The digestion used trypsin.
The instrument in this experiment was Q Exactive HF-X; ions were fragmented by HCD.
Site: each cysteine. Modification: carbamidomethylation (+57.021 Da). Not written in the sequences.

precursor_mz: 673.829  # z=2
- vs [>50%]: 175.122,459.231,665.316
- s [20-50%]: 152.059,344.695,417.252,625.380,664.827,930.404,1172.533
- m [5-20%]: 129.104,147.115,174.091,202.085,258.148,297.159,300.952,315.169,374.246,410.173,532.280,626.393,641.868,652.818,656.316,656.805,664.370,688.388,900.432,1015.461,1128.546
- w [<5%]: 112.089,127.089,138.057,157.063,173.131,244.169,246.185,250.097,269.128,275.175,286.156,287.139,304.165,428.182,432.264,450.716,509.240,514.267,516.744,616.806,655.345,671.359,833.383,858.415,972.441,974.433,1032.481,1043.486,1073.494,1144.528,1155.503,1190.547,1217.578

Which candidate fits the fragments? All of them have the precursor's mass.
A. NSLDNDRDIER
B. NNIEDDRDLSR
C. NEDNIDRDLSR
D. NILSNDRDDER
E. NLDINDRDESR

Answer: A

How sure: very strong, 99%
Fragment assignments:
112.089: imm R-NH3
174.091: a2
175.122: y1
202.085: b2
286.156: y2-H2O
287.139: y2-NH3
297.159: b3-H2O
304.165: y2
315.169: b3
344.695: y5++
417.252: y3
450.716: y7-NH3++
459.231: y7++
514.267: y4-H2O
516.744: y8++
532.280: y4
616.806: y10++
664.827: precursor-H2O++
665.316: precursor-NH3++
671.359: y5-NH3
688.388: y5
900.432: y7-NH3
930.404: b8
1015.461: y8-NH3
1032.481: y8
1043.486: b9
1128.546: y9-NH3
1155.503: b10-NH3
1172.533: b10